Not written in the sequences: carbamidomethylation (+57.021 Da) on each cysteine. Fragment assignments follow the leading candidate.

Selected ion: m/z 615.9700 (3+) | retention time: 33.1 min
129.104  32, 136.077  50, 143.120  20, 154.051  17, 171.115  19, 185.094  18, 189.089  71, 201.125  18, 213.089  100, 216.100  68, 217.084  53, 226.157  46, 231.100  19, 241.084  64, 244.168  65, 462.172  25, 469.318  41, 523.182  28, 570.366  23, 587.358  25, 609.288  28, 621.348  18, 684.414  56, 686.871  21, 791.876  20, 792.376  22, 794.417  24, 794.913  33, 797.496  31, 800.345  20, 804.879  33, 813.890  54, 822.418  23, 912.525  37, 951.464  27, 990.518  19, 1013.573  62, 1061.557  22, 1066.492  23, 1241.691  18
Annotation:
244.168 → y2 +PK
469.318 → y4 +PK
570.366 → y5 +T
684.414 → y6 +N
797.496 → y7 +I
912.525 → y8 +D
1013.573 → y9 +T
1241.691 → y11 +DI
621.348 → y11^2
686.871 → y12^2 +M
794.417 → y14^2 +SQ
129.104 → y1-18
226.157 → y2-18
241.084 → b2-18
231.100 → a2
462.172 → int SQMD
794.913 → y14^2+i
Peptide call: (ac)-SESQMDITDINTPKPK
ID confidence: 99%
Could also be: none
Modifications: acetylation on the N-terminus; Molecular formula: C77H128N20O30S; Monoisotopic mass: 1844.8826 Da; Cleavages seen: 10 of 15; From protein: Neprilysin (MME, P08473); Measured neutral mass: 1844.888 Da; Order not fixed by the main ion series: S1-E2, S3-Q4, D6-I7, P13-K14, P15-K16

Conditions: Organism: Homo sapiens. The digestion used trypsin. Acquired with HCD fragmentation.